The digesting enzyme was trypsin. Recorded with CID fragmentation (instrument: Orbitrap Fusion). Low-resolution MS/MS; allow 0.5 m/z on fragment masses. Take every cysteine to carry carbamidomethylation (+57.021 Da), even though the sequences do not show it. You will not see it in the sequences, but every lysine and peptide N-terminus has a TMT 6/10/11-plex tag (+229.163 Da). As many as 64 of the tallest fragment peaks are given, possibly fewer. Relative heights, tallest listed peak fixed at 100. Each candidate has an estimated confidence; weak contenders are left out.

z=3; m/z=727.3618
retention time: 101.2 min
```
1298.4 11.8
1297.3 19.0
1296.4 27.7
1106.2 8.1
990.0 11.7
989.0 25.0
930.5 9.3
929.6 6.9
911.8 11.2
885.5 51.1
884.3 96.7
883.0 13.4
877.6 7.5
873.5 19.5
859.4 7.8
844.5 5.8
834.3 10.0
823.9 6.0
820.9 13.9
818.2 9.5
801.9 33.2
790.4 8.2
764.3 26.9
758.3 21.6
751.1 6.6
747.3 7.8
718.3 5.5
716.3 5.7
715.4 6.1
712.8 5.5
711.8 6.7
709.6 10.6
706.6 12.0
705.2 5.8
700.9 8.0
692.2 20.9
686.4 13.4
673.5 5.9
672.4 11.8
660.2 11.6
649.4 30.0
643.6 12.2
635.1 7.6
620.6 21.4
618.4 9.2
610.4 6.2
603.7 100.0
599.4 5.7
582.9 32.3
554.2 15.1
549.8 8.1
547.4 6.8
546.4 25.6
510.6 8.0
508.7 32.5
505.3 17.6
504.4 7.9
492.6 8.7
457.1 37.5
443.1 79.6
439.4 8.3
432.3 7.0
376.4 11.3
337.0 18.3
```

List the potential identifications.
#1 CGVPFSCCVPDPAQK - very high, 99%

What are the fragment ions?
y4(2+)	337.0
y1	376.4
b6(2+)	439.4
y6(2+)	443.1
y7(2+)	492.6
y2	504.4
b3	546.4
b3 13C	547.4
b8(2+)	599.4
y4	672.4
y4 13C	673.5
b5	790.4
y12(2+)	818.2
b6-H2O	859.4
b6	877.6
y6	884.3
b9	1296.4
b9 13C	1297.3

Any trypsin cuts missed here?
No, none.

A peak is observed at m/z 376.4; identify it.
The peak at m/z 376.4 is the ion y1, which here means the last residue (K), charge 1+.

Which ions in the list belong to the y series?
y1, y2, y4, y6, y7 and y12.

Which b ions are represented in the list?
b3, b5, b6, b8 and b9.